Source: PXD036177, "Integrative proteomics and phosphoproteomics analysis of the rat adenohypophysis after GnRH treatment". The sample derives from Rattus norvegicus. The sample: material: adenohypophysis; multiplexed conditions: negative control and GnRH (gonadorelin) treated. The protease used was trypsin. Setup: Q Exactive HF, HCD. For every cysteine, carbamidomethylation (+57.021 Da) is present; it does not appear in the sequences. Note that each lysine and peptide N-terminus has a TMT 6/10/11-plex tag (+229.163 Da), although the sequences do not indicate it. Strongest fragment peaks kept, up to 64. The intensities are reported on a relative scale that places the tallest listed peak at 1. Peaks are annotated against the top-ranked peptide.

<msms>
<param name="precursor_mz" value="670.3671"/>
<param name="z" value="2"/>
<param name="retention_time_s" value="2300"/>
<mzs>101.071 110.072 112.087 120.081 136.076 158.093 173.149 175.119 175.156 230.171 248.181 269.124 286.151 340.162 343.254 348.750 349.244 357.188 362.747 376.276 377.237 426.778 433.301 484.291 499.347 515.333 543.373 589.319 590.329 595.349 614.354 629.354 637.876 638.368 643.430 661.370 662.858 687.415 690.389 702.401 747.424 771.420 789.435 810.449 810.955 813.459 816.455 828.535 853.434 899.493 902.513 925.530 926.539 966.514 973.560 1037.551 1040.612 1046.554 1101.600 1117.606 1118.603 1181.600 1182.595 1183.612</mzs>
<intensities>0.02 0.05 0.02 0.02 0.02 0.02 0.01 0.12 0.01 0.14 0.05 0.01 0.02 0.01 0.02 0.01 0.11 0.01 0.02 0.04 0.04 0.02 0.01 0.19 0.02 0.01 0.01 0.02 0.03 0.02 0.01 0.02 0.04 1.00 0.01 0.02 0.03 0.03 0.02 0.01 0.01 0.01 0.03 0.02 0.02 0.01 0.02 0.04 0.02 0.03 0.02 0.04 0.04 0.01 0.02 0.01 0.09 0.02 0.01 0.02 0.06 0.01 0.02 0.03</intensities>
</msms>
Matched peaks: 101.071 [immonium Q], 112.087 [immonium R-NH3], 120.081 [immonium F], 158.093 [y1-NH3+], 175.119 [y1+], 230.171 [tag ion], 286.151 [y2-NH3+], 349.244 [a1+], 357.188 [y3-NH3+], 377.237 [b1+], 589.319 [b3-CH4SO+], 638.368 [precursor-CH4SO++], 687.415 [y6+], 702.401 [b4-CH4SO+], 789.435 [b5-CH4SO+], 816.455 [y7+], 853.434 [b5+], 899.493 [y8-CH4SO+], 902.513 [b6-CH4SO+], 966.514 [b6+], 973.560 [b7-CH4SO+], 1037.551 [b7+]
First choice: FM(ox)ELSLAQR
Reliability: confident, 99%
Alternative assignments: none in contention
Modifications: oxidation on M2; Elemental formula: C56[13C]4H99N14[15N]O17S; Theoretical neutral mass: 1338.7169 Da; Share of listed intensity explained: 60%; Bond coverage: 7 of 8; Species: Rattus norvegicus; Observed mass: 1338.720 Da; Residues whose order the peaks leave open: L4-S5